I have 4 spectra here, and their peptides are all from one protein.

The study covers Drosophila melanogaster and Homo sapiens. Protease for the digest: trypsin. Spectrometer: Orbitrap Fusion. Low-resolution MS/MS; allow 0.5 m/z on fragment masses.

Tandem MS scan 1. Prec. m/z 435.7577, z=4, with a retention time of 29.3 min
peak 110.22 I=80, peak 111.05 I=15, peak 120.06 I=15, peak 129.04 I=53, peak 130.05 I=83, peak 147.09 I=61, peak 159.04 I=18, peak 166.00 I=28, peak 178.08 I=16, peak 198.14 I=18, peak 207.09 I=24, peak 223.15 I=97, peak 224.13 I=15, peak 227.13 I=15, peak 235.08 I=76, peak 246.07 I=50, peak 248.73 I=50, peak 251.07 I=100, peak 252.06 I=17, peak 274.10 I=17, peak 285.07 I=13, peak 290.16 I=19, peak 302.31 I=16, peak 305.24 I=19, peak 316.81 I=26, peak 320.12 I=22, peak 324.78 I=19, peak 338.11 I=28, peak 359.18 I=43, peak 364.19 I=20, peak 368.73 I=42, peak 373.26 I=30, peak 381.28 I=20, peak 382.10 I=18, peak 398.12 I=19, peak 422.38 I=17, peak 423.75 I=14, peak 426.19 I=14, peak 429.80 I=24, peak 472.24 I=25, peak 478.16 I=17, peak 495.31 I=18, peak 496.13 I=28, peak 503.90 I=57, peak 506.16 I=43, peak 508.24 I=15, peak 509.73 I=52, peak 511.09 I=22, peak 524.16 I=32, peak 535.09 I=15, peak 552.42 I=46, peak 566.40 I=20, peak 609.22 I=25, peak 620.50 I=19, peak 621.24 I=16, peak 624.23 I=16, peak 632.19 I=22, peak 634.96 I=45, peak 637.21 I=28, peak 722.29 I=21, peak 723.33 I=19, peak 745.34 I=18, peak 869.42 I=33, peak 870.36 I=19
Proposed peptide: HISWLPHFLHLLVK (prob. 99%)
What each peak is:
mz,ion
120.06,F immonium
129.04,y1-H2O
147.09,y1
159.04,W immonium
223.15,a2
246.07,y2
251.07,b2
305.24,y5^2
320.12,b3-H2O
338.11,b3
359.18,y3
368.73,y9^3
472.24,y4
496.13,a4
503.90,y8^2
506.16,b4-H2O
509.73,b8^2
524.16,b4
552.42,y9^2
566.40,b9^2
609.22,y5 or a5
634.96,b10^2
637.21,b5
722.29,y6
745.34,y12^2
869.42,y7
870.36,y7 isotope

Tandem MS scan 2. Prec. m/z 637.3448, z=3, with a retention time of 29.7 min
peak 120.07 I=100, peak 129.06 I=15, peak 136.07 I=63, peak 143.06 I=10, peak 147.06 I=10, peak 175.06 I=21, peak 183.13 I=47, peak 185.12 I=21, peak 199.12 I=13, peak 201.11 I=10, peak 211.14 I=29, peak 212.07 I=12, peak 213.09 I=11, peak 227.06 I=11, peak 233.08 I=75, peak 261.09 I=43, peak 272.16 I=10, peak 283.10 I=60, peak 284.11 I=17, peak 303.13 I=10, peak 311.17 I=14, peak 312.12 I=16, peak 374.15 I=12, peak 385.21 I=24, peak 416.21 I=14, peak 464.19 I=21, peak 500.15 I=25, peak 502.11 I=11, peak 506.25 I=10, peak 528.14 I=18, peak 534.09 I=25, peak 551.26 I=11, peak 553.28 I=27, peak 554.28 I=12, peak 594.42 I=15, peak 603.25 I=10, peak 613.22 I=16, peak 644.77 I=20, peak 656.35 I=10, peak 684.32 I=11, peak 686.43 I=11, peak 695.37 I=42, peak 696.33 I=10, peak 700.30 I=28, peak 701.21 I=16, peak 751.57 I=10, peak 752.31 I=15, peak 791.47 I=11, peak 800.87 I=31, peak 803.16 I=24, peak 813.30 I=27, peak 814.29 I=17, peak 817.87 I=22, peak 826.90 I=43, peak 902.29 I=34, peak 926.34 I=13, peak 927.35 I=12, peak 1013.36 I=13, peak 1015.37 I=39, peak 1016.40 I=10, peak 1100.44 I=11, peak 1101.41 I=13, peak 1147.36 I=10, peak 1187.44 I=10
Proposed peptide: YFPLTTSSSILFHLQR (prob. 99%)
What each peak is:
mz,ion
120.07,F immonium
136.07,Y immonium
175.06,y1
261.09,b4^2
283.10,a2
303.13,y2
311.17,b2
416.21,y3
464.19,y12^3 or y7^2
534.09,y14^3
551.26,y9^2
553.28,y4
554.28,y4 isotope
594.42,y10^2
644.77,y11^2
695.37,y12^2
700.30,y5
701.21,y5 isotope
752.31,y13^2
800.87,y14^2
813.30,y6
814.29,y6 isotope
926.34,y7
1013.36,y8
1100.44,y9
1187.44,y10

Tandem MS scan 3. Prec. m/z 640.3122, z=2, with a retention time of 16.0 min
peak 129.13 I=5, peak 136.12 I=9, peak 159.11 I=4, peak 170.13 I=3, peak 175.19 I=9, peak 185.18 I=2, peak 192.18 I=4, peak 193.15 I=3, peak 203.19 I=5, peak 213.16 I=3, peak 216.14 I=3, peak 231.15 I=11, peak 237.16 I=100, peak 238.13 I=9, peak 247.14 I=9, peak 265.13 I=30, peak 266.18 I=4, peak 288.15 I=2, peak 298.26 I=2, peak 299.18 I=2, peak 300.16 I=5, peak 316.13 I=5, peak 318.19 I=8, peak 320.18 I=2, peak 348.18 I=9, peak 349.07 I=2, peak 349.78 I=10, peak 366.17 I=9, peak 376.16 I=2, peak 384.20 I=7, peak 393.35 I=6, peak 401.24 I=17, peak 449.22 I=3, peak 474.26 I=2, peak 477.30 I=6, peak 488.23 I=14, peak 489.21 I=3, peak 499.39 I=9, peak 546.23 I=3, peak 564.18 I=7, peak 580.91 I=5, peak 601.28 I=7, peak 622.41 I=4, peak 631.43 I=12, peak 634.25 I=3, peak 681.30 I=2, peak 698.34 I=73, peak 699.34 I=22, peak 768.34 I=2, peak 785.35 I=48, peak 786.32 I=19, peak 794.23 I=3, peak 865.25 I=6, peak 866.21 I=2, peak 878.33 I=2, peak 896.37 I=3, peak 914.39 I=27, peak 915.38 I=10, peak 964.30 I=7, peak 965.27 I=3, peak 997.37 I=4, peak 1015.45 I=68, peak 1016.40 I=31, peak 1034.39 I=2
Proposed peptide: TYTESPLSPER (prob. 99%)
What each peak is:
mz,ion
136.12,Y immonium
175.19,y1
237.16,a2
247.14,b2-H2O
265.13,b2
348.18,b3-H2O
349.78,y6^2
366.17,b3
393.35,y7^2
401.24,y3
477.30,b4-H2O
488.23,y4
489.21,y4 isotope
499.39,y9-H2O^2
564.18,b5-H2O
601.28,y5
631.43,prec-H2O^2
681.30,y6-NH3
698.34,y6
699.34,y6 isotope
768.34,y7-NH3
785.35,y7
786.32,y7 isotope
896.37,y8-H2O
914.39,y8
915.38,y8 isotope
1015.45,y9
1016.40,y9 isotope

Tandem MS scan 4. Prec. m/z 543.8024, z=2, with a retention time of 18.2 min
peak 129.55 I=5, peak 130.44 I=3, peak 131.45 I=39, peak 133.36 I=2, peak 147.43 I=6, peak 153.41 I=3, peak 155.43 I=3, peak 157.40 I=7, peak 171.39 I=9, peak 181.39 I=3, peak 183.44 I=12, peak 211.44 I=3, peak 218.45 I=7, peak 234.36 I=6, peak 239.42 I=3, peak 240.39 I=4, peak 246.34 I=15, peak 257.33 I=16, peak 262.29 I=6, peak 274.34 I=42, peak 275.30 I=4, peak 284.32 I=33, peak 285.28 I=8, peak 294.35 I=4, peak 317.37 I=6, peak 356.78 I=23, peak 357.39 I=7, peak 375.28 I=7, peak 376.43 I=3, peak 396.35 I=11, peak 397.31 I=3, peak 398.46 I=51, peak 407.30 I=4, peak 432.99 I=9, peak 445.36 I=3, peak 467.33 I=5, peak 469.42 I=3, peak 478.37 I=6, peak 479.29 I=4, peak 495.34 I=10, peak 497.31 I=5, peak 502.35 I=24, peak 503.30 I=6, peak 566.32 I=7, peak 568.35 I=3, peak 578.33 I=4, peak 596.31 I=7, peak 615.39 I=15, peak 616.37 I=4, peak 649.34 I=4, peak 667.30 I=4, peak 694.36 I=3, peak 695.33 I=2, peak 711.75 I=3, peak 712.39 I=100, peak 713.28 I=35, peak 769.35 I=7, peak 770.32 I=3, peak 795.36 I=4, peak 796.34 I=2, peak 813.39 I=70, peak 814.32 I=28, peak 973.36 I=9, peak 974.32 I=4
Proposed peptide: LC(cam)TPLGQVAK (prob. 99%)
What each peak is:
mz,ion
246.34,a2
274.34,b2
317.37,y3
356.78,y7^2
375.28,b3
376.43,b3 isotope
398.46,y8-H2O^2
445.36,y4
502.35,y5
503.30,y5 isotope
615.39,y6
616.37,y6 isotope
712.39,y7
713.28,y7 isotope
813.39,y8
814.32,y8 isotope
973.36,y9
974.32,y9 isotope

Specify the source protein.
Protein asunder (Asun, Q9VEX5, Drosophila melanogaster).

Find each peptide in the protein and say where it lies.
YFPLTTSSSILFHLQR (458-473), HISWLPHFLHLLVK (474-487), TYTESPLSPER (584-594), LCTPLGQVAK (650-659).

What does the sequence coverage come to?
Sequence coverage: 51/689 residues, 7%.